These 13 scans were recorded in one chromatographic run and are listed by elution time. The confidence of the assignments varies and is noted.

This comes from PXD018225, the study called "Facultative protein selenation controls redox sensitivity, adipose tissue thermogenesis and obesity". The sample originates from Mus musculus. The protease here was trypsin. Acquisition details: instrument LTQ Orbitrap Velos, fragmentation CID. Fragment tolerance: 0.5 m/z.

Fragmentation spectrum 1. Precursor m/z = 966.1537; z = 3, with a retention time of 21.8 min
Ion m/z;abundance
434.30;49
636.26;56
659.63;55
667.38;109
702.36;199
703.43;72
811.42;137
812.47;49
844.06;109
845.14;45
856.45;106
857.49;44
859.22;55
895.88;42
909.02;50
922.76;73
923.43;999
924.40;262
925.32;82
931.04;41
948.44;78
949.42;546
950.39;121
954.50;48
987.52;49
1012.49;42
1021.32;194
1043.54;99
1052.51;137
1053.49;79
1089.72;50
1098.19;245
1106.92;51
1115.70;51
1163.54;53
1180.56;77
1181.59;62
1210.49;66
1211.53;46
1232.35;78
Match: (tmt)-GFPGNPGPP(ox)GSP(ox)GAAGHQGAIGSP(ox)GPAGPR (prob. 30%)
Precursor neutral mass: 2895.439 Da
Assignments: 434.30 b2; 667.38 y7; 702.36 b5; 703.43 b5 isotope; 811.42 y9; 812.47 y9 isotope; 844.06 y19++; 856.45 b7; 857.49 b7 isotope; 923.43 b18++; 1021.32 y23++; 1043.54 b21++; 1052.51 y12; 1053.49 y12 isotope; 1098.19 y25++; 1115.70 b23++; 1180.56 y13; 1181.59 y13 isotope; 1210.49 b11; 1211.53 b11 isotope; 1232.35 y28++

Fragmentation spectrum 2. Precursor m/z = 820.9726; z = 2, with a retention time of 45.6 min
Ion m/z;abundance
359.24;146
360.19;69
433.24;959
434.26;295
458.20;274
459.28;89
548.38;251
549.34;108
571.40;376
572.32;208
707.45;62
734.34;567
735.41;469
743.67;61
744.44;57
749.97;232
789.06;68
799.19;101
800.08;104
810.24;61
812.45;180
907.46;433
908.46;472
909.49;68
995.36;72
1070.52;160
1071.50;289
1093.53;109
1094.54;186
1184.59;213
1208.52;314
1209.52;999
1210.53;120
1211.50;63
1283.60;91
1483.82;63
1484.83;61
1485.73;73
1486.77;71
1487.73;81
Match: (tmt)-EVIYPYVN(deam)GK(tmt) (prob. 99%)
Modified residues: a TMT 6/10/11-plex tag on the N-terminus, deamidation on N8 and a TMT 6/10/11-plex tag on K10
Intensity explained: 47%
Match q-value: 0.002
From protein: Metalloreductase STEAP4 (Steap4, Q923B6)
Protein positions: 222-231
Precursor neutral mass: 1639.931 Da
Order taken from the database: E1-V2, P5-V7, G9-K10
Assignments: 359.24 b1 or y1-NH3; 433.24 y2; 434.26 y2 isotope; 458.20 b2; 459.28 b2 isotope; 548.38 y3; 549.34 y3 isotope; 571.40 b3; 734.34 b4; 907.46 y6; 1070.52 y7; 1093.53 b7; 1208.52 b8

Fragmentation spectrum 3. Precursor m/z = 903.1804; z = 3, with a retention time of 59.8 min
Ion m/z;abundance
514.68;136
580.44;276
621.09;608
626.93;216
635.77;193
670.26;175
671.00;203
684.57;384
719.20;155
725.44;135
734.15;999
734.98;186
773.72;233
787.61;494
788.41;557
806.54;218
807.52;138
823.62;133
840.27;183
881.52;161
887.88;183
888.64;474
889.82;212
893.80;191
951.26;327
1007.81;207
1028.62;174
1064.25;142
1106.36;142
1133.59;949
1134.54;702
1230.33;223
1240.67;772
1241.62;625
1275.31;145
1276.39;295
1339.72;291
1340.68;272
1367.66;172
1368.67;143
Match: (tmt)-DK(tmt)GPATPDVPHPDDLIGFK(tmt) picked at isotope +1 (prob. 99%)
Modified residues: a TMT 6/10/11-plex tag on the N-terminus, a TMT 6/10/11-plex tag on K2 and a TMT 6/10/11-plex tag on K19
Intensity explained: 78%
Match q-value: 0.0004
Precursor neutral mass: 2706.519 Da (M+1 peak)
Order taken from the database: D1-T6, P7-D8, P12-D13, G17-K19
Assignments: 580.44 y3; 621.09 b8++; 626.93 y9-H2O++; 635.77 y9++; 670.26 b9++; 684.57 y10++; 719.20 b10++; 734.15 y11++; 787.61 b11++; 788.41 y18+++ or y5-H2O; 806.54 y5; 807.52 y5 isotope; 840.27 y13++; 881.52 y14-H2O++; 893.80 b13++; 951.26 b14++; 1007.81 b15++; 1028.62 b6; 1064.25 b16++; 1133.59 y8; 1134.54 y8 isotope; 1240.67 b8; 1241.62 b8 isotope; 1339.72 b9; 1340.68 b9 isotope; 1367.66 y10; 1368.67 y10 isotope

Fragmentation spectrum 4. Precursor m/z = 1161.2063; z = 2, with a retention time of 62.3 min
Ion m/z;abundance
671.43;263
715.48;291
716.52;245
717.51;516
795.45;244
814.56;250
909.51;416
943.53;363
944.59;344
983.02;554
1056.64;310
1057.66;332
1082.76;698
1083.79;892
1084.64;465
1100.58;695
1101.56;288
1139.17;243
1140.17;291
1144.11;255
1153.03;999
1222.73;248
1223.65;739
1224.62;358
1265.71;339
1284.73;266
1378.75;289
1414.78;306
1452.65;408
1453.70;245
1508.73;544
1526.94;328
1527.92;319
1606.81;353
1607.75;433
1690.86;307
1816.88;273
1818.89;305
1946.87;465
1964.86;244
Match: (tmt)-QK(tmt)VEILN(deam)ELYQQK(tmt) (prob. 85%)
Modified residues: a TMT 6/10/11-plex tag on the N-terminus, a TMT 6/10/11-plex tag on K2, deamidation on N7 and a TMT 6/10/11-plex tag on K13
Intensity explained: 30%
From protein: Transport and Golgi organization protein 1 homolog (Mia3, Q8BI84)
Protein positions: 1545-1557
Precursor neutral mass: 2320.398 Da
Order taken from the database: L6-N7, E8-L9, Y10-Q11, Q12-K13
Assignments: 715.48 b2; 795.45 y4; 814.56 b3; 909.51 b11++; 943.53 b4; 983.02 y12++; 1056.64 b5; 1265.71 y8; 1284.73 b7; 1378.75 y9; 1526.94 b9; 1527.92 b9 isotope; 1606.81 y11; 1607.75 y11 isotope

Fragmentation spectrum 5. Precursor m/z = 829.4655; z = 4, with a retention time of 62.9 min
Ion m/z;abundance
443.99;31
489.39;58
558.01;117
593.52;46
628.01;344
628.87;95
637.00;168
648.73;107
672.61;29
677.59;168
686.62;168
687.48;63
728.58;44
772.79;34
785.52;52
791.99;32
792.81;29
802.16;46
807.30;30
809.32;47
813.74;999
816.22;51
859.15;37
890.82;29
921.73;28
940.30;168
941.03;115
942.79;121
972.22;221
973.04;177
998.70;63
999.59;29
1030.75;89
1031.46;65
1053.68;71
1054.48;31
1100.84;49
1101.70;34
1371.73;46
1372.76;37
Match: (tmt)-LK(tmt)GEIDASVPEM(ox)EADLRGPQVDIK(tmt) picked at isotope +1 (prob. 90%)
Modified residues: a TMT 6/10/11-plex tag on the N-terminus, a TMT 6/10/11-plex tag on K2, oxidation on M12 and a TMT 6/10/11-plex tag on K24
Intensity explained: 45%
From protein: AHNAK nucleoprotein (Ahnak, E9Q616)
Protein positions: 1907-1930
Precursor neutral mass: 3313.833 Da (M+1 peak)
Order taken from the database: L1-E4, I5-D6, P10-E11, E13-D15, L16-D22, I23-K24
Assignments: 443.99 b4++; 489.39 y2; 558.01 b6++; 593.52 b7++; 628.01 y9++; 637.00 b8++; 648.73 y15+++; 672.61 a2; 677.59 b9-H2O++; 686.62 b9++; 785.52 y12++; 859.15 y13++; 942.79 b22+++; 972.22 y15++; 1030.75 b15++; 1100.84 y18++; 1371.73 b9; 1372.76 b9 isotope

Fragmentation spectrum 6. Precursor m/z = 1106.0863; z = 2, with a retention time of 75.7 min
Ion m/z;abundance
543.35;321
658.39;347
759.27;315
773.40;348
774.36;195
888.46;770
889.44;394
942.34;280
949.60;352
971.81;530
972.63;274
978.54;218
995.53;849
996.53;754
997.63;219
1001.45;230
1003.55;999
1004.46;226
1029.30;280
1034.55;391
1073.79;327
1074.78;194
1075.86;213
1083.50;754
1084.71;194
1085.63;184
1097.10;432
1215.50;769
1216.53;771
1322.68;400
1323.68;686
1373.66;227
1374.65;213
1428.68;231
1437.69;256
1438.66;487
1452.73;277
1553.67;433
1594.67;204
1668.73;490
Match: (tmt)-VVDDDDLVDQHLISELR picked at isotope +1 (prob. 70%) / (tmt)-VVDDDDLVDQ(deam)HLISELR (prob. 20%)
The 1 Da shift has two readings: isotope or deamidation.
From protein: Coiled-coil domain-containing protein 80 (Ccdc80, Q8R2G6)
Protein positions: 685-701
Precursor neutral mass: 2210.158 Da (M+1 peak)
Assignments (top candidate): 543.35 b3; 658.39 b4; 773.40 b5; 774.36 b5 isotope; 888.46 b6; 889.44 b6 isotope; 978.54 y8-NH3; 995.53 y8; 1001.45 b7; 1215.50 b9; 1322.68 y11; 1437.69 y12; 1452.73 a11

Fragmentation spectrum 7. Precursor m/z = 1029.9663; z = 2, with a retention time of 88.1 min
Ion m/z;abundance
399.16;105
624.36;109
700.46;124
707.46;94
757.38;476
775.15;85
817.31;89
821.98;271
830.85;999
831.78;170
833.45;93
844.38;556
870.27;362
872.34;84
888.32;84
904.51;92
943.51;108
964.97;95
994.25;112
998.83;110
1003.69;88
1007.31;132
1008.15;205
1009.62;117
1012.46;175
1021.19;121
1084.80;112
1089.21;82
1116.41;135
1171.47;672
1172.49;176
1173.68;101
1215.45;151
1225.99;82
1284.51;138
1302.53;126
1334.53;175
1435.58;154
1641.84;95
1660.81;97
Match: C(nem)GLPQTYC(nem)VSGPNQWR (prob. 99%)
Modified residues: N-ethylmaleimide on C1 and N-ethylmaleimide on C8
Intensity explained: 70%
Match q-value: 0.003
From protein: Dysferlin (Dysf, Q9ESD7)
Protein positions: 1688-1703
Precursor neutral mass: 2057.918 Da
Order taken from the database: C1-L3, P4-Q5, P12-R16
Assignments: 399.16 b3; 624.36 b5; 700.46 y5; 757.38 y6; 821.98 y13-H2O++; 830.85 y13++; 844.38 y7; 870.27 b7-H2O; 888.32 b7; 943.51 y8; 1021.19 precursor-H2O++; 1116.41 b8; 1171.47 y9; 1172.49 y9 isotope; 1215.45 b9; 1284.51 b10-H2O; 1302.53 b10; 1334.53 y10; 1435.58 y11; 1660.81 y13

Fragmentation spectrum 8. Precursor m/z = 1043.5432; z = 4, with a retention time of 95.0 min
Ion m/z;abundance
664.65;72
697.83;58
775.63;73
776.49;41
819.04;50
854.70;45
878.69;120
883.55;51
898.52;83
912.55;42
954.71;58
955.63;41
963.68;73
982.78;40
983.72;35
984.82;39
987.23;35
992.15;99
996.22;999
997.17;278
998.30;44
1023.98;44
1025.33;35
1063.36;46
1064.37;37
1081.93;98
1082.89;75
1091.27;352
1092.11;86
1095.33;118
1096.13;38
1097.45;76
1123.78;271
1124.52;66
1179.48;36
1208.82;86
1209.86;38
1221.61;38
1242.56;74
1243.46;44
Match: (tmt)-GTGFNQNN(deam)GTGSENFGLGVVPVSASPSSVEVHPVLEK(tmt) (prob. 55%) / (tmt)-GTGFNQN(deam)NGTGSENFGLGVVPVSASPSSVEVHPVLEK(tmt) (prob. 10%) / (tmt)-GTGFN(deam)QNNGTGSENFGLGVVPVSASPSSVEVHPVLEK(tmt) (prob. 10%)
Too few site-determining ions to place the modification firmly.
Precursor neutral mass: 4170.144 Da
Assignments (top candidate): 878.69 b15++; 992.15 b18++; 996.22 y17++; 1063.36 b8; 1064.37 b8 isotope; 1081.93 b20-H2O++; 1091.27 b20++; 1095.33 y19++; 1123.78 y20++; 1208.82 y22++; 1221.61 b10

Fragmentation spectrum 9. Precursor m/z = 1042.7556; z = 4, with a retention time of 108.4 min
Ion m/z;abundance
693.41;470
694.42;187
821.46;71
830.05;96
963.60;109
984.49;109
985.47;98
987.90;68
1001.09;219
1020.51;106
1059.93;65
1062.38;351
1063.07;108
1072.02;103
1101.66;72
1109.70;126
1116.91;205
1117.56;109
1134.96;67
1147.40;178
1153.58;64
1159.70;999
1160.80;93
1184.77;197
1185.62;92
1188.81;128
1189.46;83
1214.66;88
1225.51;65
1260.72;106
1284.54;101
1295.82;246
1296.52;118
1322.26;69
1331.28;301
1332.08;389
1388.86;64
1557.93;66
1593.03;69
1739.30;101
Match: not identified
Precursor neutral mass: 4166.993 Da

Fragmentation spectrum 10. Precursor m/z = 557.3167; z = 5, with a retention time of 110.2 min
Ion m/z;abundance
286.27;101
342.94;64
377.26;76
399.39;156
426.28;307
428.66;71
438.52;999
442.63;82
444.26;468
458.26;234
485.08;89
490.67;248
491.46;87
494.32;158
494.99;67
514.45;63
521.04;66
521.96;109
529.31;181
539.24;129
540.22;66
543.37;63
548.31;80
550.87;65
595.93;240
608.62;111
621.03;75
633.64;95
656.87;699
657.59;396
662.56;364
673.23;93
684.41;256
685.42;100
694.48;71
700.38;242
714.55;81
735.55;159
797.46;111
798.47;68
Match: (tmt)-FPPLISINENDPDLMNPIK(tmt)R picked at isotope +1 (prob. 98%)
Modified residues: a TMT 6/10/11-plex tag on the N-terminus and a TMT 6/10/11-plex tag on K19
Intensity explained: 41%
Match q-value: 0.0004
Precursor neutral mass: 2781.547 Da (M+1 peak)
Order taken from the database: P2-L4, N8-N10, M15-R20
Assignments: 377.26 b1; 494.32 y6++; 514.45 y2-H2O; 543.37 a3; 550.87 y7++; 595.93 y13+++; 608.62 y8++; 633.64 y14+++; 656.87 y9++; 662.56 y15+++; 684.41 b4; 685.42 b4 isotope; 700.38 y16+++; 714.55 y10++; 735.55 b11++; 797.46 b5; 798.47 b5 isotope

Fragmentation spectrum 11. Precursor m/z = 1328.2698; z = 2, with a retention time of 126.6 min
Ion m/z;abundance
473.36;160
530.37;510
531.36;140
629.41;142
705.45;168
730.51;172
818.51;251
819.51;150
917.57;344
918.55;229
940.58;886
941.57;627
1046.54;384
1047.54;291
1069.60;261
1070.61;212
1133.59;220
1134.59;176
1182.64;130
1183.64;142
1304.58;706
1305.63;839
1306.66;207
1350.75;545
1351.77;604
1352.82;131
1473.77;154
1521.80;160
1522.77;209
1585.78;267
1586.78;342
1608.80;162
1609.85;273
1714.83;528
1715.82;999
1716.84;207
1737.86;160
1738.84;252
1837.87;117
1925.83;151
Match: (tmt)-LFSQLVESGN(deam)PALEPLTVGPK(tmt) (prob. 45%) / (tmt)-LFSQLVESGNPALEPLTVGPK(tmt) picked at isotope +1 (prob. 45%)
The 1 Da shift has two readings: isotope or deamidation.
From protein: Gametogenetin-binding protein 2 (Ggnbp2, Q5SV77)
Protein positions: 99-119
Precursor neutral mass: 2654.525 Da
Assignments (top candidate): 473.36 y2; 530.37 y3; 531.36 y3 isotope; 629.41 y4; 705.45 b4; 730.51 y5; 818.51 b5; 819.51 b5 isotope; 917.57 b6; 918.55 b6 isotope; 940.58 y7; 941.57 y7 isotope; 1046.54 b7; 1047.54 b7 isotope; 1069.60 y8; 1070.61 y8 isotope; 1133.59 b8; 1134.59 b8 isotope; 1182.64 y9; 1305.63 b10; 1306.66 b10 isotope; 1350.75 y11; 1473.77 b12; 1522.77 y13; 1586.78 b13; 1609.85 y14; 1715.82 b14; 1716.84 b14 isotope; 1738.84 y15; 1837.87 y16

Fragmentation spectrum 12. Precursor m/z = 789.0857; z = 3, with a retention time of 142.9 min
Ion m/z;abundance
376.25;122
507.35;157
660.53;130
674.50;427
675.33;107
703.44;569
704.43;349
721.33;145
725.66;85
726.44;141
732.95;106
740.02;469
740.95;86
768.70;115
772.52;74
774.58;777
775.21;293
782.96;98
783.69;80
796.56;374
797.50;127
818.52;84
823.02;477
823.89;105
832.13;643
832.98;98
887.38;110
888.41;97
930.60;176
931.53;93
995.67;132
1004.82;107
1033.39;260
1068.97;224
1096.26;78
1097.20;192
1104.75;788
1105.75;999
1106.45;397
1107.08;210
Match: (tmt)-AGFSETFLNEMIAPVMK(tmt), carrying a sodium ion in place of a proton (+21.982 Da) at an undetermined site (prob. 90%)
From protein: Prenylcysteine oxidase 1 (Pcyox1, Q9CQF9)
Protein positions: 206-222
Precursor neutral mass: 2364.235 Da
Assignments: 376.25 y1; 507.35 y2; 674.50 b10++; 703.44 y4; 721.33 b5; 740.02 b11++; 772.52 y11++; 774.58 y5; 796.56 b12++; 823.02 y12++; 832.13 b13++; 995.67 b16++ or y15-H2O++; 1004.82 y15++; 1033.39 y16++

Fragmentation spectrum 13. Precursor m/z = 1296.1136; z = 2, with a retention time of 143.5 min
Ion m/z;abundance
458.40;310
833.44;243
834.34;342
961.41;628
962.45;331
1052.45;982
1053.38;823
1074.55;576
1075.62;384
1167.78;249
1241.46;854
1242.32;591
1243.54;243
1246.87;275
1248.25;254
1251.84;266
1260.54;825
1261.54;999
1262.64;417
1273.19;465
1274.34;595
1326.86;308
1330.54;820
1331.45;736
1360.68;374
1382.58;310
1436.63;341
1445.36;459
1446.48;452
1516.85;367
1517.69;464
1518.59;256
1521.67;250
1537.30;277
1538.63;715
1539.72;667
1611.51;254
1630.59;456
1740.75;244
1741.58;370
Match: (tmt)-IDEFVQLADYDWTMAESDGR picked at isotope +1 (prob. 90%)
Modified residues: a TMT 6/10/11-plex tag on the N-terminus
Intensity explained: 52%
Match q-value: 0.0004
From protein: Exocyst complex component 6 (Exoc6, Q8R313)
Protein positions: 607-626
Precursor neutral mass: 2590.213 Da (M+1 peak)
Order taken from the database: I1-D2, E3-V5, Y10-D11, W12-R20
Assignments: 458.40 b2; 833.44 b5; 961.41 b6; 962.45 b6 isotope; 1052.45 y9; 1053.38 y9 isotope; 1074.55 b7; 1075.62 b7 isotope; 1260.54 b9; 1330.54 y11; 1331.45 y11 isotope; 1445.36 y12; 1446.48 y12 isotope; 1521.67 b11-NH3; 1538.63 b11; 1539.72 b11 isotope; 1611.51 y14-H2O; 1740.75 y15-NH3